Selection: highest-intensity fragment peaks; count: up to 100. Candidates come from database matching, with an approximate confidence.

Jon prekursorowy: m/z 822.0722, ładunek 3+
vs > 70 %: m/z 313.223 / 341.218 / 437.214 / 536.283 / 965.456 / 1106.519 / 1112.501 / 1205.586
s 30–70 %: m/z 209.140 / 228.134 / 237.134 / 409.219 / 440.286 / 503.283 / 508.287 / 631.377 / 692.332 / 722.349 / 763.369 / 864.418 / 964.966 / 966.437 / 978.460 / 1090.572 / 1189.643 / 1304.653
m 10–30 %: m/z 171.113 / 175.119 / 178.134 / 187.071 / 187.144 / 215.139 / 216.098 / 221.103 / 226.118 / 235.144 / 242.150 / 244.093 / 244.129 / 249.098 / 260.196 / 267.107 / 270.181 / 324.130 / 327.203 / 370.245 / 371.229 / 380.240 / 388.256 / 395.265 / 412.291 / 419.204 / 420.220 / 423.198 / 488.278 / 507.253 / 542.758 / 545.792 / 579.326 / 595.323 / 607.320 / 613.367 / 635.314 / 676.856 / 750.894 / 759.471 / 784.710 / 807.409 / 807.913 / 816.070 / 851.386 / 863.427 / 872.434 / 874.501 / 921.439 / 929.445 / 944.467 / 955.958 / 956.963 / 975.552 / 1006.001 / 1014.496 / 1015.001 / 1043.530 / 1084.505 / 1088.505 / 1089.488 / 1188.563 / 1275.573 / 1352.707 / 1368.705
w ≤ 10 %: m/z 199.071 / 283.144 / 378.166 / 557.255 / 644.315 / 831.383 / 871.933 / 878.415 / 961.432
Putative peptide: LGQ[+0.9840]HVADEGGFYVDTDKKDQIK
Match confidence: confident, 98%
Mods: deamidation on Q3
Calculated monoisotopic mass: 2463.1918 Da
Error: +1.2 ppm
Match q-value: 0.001
Observed mass: 2463.195 Da
Order not shown by the fragments: L1-G2, Q3-H4, G9-F11, I21-K22
Labelled peaks:
m/z 171.113: b2
m/z 244.093: EGG internal
m/z 260.196: y2
m/z 324.130: GQ[+0.9840]H internal
m/z 370.245: y3-H2O
m/z 371.229: y3-NH3
m/z 378.166: YVD internal
m/z 380.240: y6(2+)
m/z 388.256: y3
m/z 409.219: a4
m/z 419.204: b4-H2O
m/z 423.198: GQ[+0.9840]HV internal
m/z 437.214: b4
m/z 488.278: y8(2+)
m/z 503.283: y4
m/z 508.287: a5
m/z 536.283: b5
m/z 545.792: y9(2+)
m/z 579.326: a6
m/z 595.323: y10(2+)
m/z 607.320: b6
m/z 613.367: y5-H2O
m/z 631.377: y5
m/z 676.856: y11(2+)
m/z 722.349: b7
m/z 759.471: y6
m/z 807.409: y14(2+)
m/z 807.913: y14(2+) iso1
m/z 816.070: precursor-H2O(3+)
m/z 851.386: b8
m/z 863.427: y15-NH3(2+)
m/z 871.933: y15(2+)
m/z 872.434: y15(2+) iso1
m/z 874.501: y7
m/z 929.445: y16(2+)
m/z 955.958: y17-H2O(2+)
m/z 964.966: y17(2+)
m/z 975.552: y8
m/z 1014.496: y18(2+)
m/z 1084.505: a11
m/z 1090.572: y9
m/z 1112.501: b11
m/z 1189.643: y10
m/z 1275.573: b12
m/z 1352.707: y11

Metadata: Enzyme used for proteolysis: trypsin. Instrument: Q Exactive, HCD.